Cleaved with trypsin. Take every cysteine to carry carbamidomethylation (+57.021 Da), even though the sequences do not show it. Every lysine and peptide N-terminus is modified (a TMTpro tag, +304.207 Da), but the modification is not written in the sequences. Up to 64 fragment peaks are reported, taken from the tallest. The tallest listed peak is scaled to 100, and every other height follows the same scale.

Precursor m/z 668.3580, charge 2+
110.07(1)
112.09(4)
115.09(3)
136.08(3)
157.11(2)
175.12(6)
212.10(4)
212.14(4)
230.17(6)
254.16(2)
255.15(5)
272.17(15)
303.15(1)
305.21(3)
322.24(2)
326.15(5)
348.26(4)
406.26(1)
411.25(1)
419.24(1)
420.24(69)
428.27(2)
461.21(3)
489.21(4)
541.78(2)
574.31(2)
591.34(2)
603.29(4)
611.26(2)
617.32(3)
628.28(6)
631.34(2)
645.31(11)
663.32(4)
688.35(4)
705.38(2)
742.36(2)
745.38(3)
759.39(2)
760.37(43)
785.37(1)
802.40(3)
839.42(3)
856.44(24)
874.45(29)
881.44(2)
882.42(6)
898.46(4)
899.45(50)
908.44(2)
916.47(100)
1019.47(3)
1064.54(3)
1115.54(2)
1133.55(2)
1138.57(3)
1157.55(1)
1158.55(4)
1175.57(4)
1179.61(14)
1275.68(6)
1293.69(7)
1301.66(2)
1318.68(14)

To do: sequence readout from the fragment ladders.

The precursor ion at m/z 668.3580 carries charge 2+, so its neutral mass is 1334.701 Da.

y fragments, read from the C-terminus, starting with one water and one proton (19.018):
y1 175.12: +156.10 = R
y2 272.17: +97.05 = P
y3 428.27: +156.10 = R
y4 591.34: +163.07 = Y
y5 705.38: +114.04 = N
y7 916.47: +211.09 = a gap that fits N + P (order open)
From: last y ion; to: whole peptide (MH+); difference: 419.24 = D with the terminal +304.21

b-ion ladder, read starting at the N-terminus, from a single proton (1.007):
b1 420.24: +419.23 = D with the terminal +304.21
b3 631.34: +211.10 = a gap that fits N + P (order open)
b4 745.38: +114.04 = N
b5 908.44: +163.06 = Y
b6 1064.54: +156.10 = R
Going from the last b ion to the whole peptide (MH+ minus water): 253.16 = a gap that fits P + R (order open)

These singly charged ions give only part of the sequence: D(211.10 Da)NYRPR.

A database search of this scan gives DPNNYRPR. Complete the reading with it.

211.10: PN, 211.096 by calculation
Total: 1334.702 Da calculated, 1334.701 Da from the precursor.

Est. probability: 0.99
Matched peaks: 175.12 y1, 272.17 y2, 428.27 y3, 591.34 y4, 705.38 y5, 916.47 y7, 420.24 b1, 631.34 b3, 745.38 b4, 908.44 b5, 1064.54 b6, 157.11 y1-H2O, 254.16 y2-H2O, 255.15 y2-NH3, 411.25 y3-NH3, 574.31 y4-NH3, 688.35 y5-NH3, 802.40 y6-NH3, 899.45 y7-NH3, 212.10 internal PN, 326.15 internal PNN, 489.21 internal PNNY, 645.31 internal PNNYR, 742.36 internal PNNYRP, 112.09 R-NH3 immonium, 136.08 Y immonium, 305.21 intact tag